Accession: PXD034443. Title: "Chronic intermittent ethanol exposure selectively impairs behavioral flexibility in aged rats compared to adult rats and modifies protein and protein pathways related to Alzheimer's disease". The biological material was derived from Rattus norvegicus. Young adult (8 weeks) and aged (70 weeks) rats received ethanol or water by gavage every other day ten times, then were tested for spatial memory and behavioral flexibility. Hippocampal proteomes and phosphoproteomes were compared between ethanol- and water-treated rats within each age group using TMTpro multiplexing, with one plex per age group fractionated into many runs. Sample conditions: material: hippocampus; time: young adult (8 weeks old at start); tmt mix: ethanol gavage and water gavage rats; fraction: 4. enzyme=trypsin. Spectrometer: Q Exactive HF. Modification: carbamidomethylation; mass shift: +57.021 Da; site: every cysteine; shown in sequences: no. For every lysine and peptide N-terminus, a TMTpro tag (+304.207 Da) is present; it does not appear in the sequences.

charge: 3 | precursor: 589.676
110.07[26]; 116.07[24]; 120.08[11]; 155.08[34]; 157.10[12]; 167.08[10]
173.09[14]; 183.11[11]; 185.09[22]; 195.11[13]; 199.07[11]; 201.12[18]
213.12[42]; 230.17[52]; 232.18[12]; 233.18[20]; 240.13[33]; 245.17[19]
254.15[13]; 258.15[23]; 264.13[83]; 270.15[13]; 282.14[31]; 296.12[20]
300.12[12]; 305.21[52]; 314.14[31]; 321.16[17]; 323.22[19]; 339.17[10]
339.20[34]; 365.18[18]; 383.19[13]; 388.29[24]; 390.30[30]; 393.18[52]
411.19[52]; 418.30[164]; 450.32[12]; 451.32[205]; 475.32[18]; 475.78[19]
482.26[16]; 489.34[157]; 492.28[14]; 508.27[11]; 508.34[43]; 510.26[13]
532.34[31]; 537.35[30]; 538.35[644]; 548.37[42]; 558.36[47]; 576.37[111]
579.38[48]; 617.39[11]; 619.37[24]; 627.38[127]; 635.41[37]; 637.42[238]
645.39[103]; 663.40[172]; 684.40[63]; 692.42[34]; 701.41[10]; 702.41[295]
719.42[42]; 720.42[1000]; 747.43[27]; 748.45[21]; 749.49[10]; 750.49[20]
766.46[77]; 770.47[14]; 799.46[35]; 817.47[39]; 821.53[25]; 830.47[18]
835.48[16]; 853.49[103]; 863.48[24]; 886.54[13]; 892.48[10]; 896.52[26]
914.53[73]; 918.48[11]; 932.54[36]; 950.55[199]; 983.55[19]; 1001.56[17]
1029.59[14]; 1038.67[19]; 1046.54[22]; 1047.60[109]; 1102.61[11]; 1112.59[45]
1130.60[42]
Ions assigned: 720.42 = b(5), 538.35 = y(2), 702.41 = b(5)-18, 637.42 = y(3), 451.32 = y(1), 950.55 = y(6), 663.40 = b(4), 418.30 = b(1), 489.34 = b(2), 576.37 = b(3), 1047.60 = y(7), 645.39 = b(4)-18, 853.49 = y(5), 264.13 = internal-PPS-18, 766.46 = y(4), 914.53 = b(7), 305.21 = cleaved tag, 411.19 = internal-PPSE, 558.36 = b(3)-18, 1112.59 = b(9)-18, 1130.60 = b(9), 548.37 = a(3), 817.47 = b(6), 635.41 = a(4), 932.54 = y(6)-18, 799.46 = b(6)-18, 155.08 = internal-GP, 692.42 = a(5), 282.14 = internal-PPS, 314.14 = internal-PSE, 390.30 = a(1), 896.52 = b(7)-18, 185.09 = internal-PS, 748.45 = y(4)-18, 296.12 = internal-PSE-18, 475.78 = y(6)^2, 983.55 = b(8)-18, 1001.56 = b(8), 835.48 = y(5)-18, 1029.59 = y(7)-18, 886.54 = a(7), 510.26 = internal-PPSEV, 195.11 = internal-PP, 157.10 = internal-PS-28, 1102.61 = a(9), 167.08 = internal-PS-18, 339.17 = internal-SGPP
Leading candidate: LASSGPPSEVSK [99%]
Modifications: only the fixed ones
Chemical formula: C65[13C]14H133N15[15N]4O25
Protein's organism: Rattus norvegicus